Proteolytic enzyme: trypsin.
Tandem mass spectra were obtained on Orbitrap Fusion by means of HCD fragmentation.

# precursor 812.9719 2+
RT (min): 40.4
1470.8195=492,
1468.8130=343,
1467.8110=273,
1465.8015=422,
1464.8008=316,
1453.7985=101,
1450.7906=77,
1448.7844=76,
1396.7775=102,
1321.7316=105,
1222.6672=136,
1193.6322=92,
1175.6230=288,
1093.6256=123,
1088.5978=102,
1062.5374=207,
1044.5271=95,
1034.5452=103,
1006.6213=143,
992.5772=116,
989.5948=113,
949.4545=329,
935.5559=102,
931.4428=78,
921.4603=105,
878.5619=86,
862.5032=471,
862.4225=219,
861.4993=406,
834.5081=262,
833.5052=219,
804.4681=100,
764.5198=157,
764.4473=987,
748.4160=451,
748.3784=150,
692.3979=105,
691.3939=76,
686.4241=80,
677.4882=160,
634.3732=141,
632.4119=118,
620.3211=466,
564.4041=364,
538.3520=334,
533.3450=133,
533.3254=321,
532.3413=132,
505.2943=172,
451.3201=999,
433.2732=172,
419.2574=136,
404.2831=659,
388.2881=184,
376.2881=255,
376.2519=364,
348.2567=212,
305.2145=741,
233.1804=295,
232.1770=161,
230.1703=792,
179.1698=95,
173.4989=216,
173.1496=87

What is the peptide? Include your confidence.
#1 [TMTpro]-VETGGLPESK[TMTpro]	99%

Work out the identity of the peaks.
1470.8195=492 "?",
1468.8130=343 "?",
1467.8110=273 "?",
1465.8015=422 "?",
1464.8008=316 "?",
1453.7985=101 "?",
1450.7906=77 "?",
1448.7844=76 "?",
1396.7775=102 "?",
1321.7316=105 "?",
1222.6672=136 "?",
1193.6322=92 "?",
1175.6230=288 "?",
1093.6256=123 "?",
1088.5978=102 "?",
1062.5374=207 "?",
1044.5271=95 "?",
1034.5452=103 "?",
1006.6213=143 "?",
992.5772=116 "?",
989.5948=113 "?",
949.4545=329 "?",
935.5559=102 "?",
931.4428=78 "?",
921.4603=105 "?",
878.5619=86 "?",
862.5032=471 "?",
862.4225=219 "?",
861.4993=406 "b6",
834.5081=262 "?",
833.5052=219 "a6",
804.4681=100 "prec-NH3²⁺",
764.5198=157 "?",
764.4473=987 "y4",
748.4160=451 "b5",
748.3784=150 "?",
692.3979=105 "?",
691.3939=76 "b4",
686.4241=80 "?",
677.4882=160 "?",
634.3732=141 "b3",
632.4119=118 "?",
620.3211=466 "?",
564.4041=364 "?",
538.3520=334 "y2",
533.3450=133 "?",
533.3254=321 "b2",
532.3413=132 "?",
505.2943=172 "?",
451.3201=999 "y1",
433.2732=172 "?",
419.2574=136 "?",
404.2831=659 "b1",
388.2881=184 "?",
376.2881=255 "a1",
376.2519=364 "?",
348.2567=212 "?",
305.2145=741 "cleaved tag",
233.1804=295 "?",
232.1770=161 "?",
230.1703=792 "?",
179.1698=95 "?",
173.4989=216 "?",
173.1496=87 "?"

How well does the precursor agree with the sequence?
Error in ppm: -2.2 (calculated m/z 812.9737).